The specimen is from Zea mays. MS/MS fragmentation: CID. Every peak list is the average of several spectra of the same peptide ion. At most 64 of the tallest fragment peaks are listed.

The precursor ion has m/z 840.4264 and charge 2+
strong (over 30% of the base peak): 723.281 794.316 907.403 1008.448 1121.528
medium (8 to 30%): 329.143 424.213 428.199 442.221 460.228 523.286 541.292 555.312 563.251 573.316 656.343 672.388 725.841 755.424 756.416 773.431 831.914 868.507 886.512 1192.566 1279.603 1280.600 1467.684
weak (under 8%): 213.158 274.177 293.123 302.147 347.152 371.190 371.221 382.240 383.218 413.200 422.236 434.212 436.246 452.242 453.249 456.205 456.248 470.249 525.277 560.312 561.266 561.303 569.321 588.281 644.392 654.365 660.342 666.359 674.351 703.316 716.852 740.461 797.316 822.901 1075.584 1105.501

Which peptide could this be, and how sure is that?
LVSTSAITLAC[+57.0215]EC[+57.0215]VR, probability 99%

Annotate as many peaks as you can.
213.158 b2; 347.152 STSA internal; 383.218 b4-H2O; 434.212 y3; 470.249 b5-H2O; 541.292 b6-H2O; 561.266 y9++; 563.251 y4; 588.281 y10-NH3++; 644.392 a7; 654.365 b7-H2O; 672.388 b7; 723.281 y5; 755.424 b8-H2O; 756.416 b8-H2O 13C; 773.431 b8; 794.316 y6; 831.914 prec-NH3++; 868.507 b9-H2O; 886.512 b9; 907.403 y7; 1008.448 y8; 1121.528 y9; 1192.566 y10; 1279.603 y11; 1467.684 y13

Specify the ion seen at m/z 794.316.
Identity of m/z 794.316: y6 - the last 6 residues (ACECVR), charge 1+.